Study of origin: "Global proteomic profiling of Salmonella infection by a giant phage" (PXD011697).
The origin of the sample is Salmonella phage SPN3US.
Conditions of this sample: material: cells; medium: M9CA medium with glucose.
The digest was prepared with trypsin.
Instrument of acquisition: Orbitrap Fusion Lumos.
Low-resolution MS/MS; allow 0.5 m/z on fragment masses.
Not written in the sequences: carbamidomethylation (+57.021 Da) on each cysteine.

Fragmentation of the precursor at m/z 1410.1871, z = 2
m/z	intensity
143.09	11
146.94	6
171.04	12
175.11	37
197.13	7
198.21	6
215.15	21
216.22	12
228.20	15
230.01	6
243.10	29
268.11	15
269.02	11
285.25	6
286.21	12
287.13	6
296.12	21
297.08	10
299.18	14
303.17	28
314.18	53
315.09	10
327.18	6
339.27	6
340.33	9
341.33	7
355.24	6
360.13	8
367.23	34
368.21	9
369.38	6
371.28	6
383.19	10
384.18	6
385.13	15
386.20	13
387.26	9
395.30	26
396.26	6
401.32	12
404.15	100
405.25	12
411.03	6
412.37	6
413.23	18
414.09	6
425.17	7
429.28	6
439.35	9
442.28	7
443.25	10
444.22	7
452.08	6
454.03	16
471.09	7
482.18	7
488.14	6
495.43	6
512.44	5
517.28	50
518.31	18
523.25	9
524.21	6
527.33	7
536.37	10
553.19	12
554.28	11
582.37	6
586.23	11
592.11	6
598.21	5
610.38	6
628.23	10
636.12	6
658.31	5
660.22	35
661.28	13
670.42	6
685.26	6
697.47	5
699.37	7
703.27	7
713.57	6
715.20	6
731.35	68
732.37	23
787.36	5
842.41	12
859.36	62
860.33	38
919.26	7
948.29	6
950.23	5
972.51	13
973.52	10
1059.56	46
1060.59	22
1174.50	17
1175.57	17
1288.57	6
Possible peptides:
1. ELAVQSANSTNSQSDLDSIQAE[Methyl]ITQR (0.90)
Formula: C114H191N35O48; Theoretical neutral mass: 2818.3581 Da; Precursor mass error: +0.6 ppm; Matched intensity: 60%; Cleavages seen: 14 of 25
Labelled peaks: 175.11 = y1, 215.15 = a2, 243.10 = b2, 286.21 = a3 or y2-NH3, 296.12 = b3-H2O, 303.17 = y2, 314.18 = b3, 385.13 = a4, 395.30 = b4-H2O, 396.26 = b4-H2O M+1, 404.15 = y3, 405.25 = y3 M+1, 413.23 = b4, 414.09 = b4 M+1, 517.28 = y4, 518.31 = y4 M+1, 523.25 = b5-H2O, 610.38 = b6-H2O, 628.23 = b6, 660.22 = y5, 661.28 = y5 M+1, 699.37 = b7, 731.35 = y6, 732.37 = y6 M+1, 842.41 = y7-NH3, 859.36 = y7, 860.33 = y7 M+1, 972.51 = y8, 973.52 = y8 M+1, 1059.56 = y9, 1060.59 = y9 M+1, 1174.50 = y10 or a12